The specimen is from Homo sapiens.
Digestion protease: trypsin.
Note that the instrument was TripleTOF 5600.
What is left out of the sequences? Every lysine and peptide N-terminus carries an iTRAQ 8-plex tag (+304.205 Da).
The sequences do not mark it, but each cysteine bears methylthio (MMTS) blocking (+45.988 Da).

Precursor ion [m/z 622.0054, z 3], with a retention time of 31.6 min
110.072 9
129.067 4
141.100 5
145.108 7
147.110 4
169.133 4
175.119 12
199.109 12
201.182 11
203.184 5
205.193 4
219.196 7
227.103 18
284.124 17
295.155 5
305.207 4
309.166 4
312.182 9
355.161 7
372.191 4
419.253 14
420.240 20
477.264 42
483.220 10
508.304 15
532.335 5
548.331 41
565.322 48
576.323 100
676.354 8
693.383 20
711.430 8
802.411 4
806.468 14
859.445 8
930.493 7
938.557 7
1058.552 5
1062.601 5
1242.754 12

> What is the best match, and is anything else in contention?
DGVPEGAQLQGPVHR, near certain, 99%

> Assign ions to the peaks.
110.072 immonium H
129.067 internal-GA
175.119 y1+
199.109 internal-PE-CO
227.103 internal-PE
284.124 internal-PEG
295.155 y2-NH3+
312.182 y2+
355.161 internal-PEGA
420.240 b1+
477.264 b2+
483.220 internal-PEGAQ
508.304 y4+
548.331 a3+
565.322 y5+
576.323 b3+
676.354 y6-NH3+
693.383 y6+
802.411 b5+
806.468 y7+
859.445 b6+
930.493 b7+
1058.552 b8+
1062.601 y10+

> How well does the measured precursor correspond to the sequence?
Calculation gives m/z 622.0041, hence an error of +2.0 ppm.

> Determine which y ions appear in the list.
y1, y2, y4, y5, y6, y7 and y10.

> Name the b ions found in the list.
b1, b2, b3, b5, b6, b7 and b8.